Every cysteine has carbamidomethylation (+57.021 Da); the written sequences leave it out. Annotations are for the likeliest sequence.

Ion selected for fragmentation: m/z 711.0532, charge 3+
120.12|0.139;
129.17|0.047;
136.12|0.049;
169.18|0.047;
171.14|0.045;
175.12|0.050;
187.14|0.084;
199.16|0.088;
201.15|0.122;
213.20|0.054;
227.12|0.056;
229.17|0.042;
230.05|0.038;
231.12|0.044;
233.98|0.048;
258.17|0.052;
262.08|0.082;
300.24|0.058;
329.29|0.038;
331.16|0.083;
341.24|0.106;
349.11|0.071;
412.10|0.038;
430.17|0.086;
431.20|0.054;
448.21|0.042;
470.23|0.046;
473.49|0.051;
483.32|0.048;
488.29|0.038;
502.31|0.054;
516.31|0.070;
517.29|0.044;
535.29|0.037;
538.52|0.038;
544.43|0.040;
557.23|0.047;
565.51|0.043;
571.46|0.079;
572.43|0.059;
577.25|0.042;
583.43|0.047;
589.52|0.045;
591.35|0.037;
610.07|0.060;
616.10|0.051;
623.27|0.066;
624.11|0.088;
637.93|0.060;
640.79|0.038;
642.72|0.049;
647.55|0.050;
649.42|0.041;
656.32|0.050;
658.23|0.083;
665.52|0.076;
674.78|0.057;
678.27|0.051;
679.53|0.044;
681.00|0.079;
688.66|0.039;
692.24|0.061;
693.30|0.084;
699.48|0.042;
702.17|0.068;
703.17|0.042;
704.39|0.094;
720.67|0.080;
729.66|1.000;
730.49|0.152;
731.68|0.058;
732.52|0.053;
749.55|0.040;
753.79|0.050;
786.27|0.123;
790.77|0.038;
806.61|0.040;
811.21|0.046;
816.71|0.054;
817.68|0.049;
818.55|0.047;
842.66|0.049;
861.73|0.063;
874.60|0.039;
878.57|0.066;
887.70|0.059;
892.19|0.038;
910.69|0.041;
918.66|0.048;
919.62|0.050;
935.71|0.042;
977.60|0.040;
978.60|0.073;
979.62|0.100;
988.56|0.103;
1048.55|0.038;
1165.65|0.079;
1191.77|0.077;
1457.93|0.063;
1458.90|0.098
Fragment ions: y9 988.56, y13++ 681.00, y14 1457.93, y14++ 729.66, y15++ 786.27, y16++ 842.66, y17++ 892.19, y18++ 935.71, b2 262.08, b3 349.11, b4 448.21, b13++ 658.23, b3-H2O 331.16, b4-H2O 430.17, b6-H2O 656.32
First choice: CTSVLLPN[+0.9840]GTVTALTEGIRK (good, 95%)
Modified residues: deamidation on N8; Chemical formula: C91H159N25O31S; Calculated monoisotopic mass: 2130.1355 Da; Observed mass: 2130.138 Da

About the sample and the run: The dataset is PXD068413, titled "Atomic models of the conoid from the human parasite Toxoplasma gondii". This sample is of Toxoplasma gondii origin. The proteins had been digested by trypsin. Instrument of acquisition: Orbitrap Eclipse. MS2 resolution: low (0.5 m/z tolerance).